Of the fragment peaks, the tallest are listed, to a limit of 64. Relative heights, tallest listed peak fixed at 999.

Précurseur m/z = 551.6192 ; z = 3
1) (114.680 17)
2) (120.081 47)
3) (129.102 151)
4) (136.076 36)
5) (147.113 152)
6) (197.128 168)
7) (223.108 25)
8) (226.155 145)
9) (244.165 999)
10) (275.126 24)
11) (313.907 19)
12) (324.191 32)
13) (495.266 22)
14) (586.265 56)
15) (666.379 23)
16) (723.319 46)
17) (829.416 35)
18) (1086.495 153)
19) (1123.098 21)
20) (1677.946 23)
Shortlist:
* (-17.03)-QIVSYIHHSFVDPK (90%)
Theoretical neutral mass: 1651.8358 Da
Error: -0.0 ppm
Intensity explained: 82%
Backbone bonds with an ion: 4 of 13
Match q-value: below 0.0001
From protein: Putative ribosome maturation protein SDO1 (NVIE_000230, A0A060HKU3)
Location: 101-114
Measured neutral mass: 1651.836 Da
Order not fixed by the main ion series: Q1-V3, S4-H7, H8-D12
Fragment annotation: y2 (244.165) | a2 (197.128) | y1 (147.113) | y1-H2O (129.102) | y2-H2O (226.155) | Imm-F (120.081) | Imm-Y (136.076) | y7 (829.416) | b3 (324.191) | internal HH (275.126)

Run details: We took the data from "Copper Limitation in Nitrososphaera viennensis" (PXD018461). Organism of origin: Nitrososphaera viennensis EN76. Conditions of this sample: strain: EN76; material: cells; treatment: copper limitation (TETA chelator); time: 13 days; extract: TRIzol protein extract. Cleavage enzyme: trypsin. Mass spectrometer used: Q Exactive Plus. Multiply charged fragments may be listed at their singly charged m/z, since the data were charge-deconvoluted.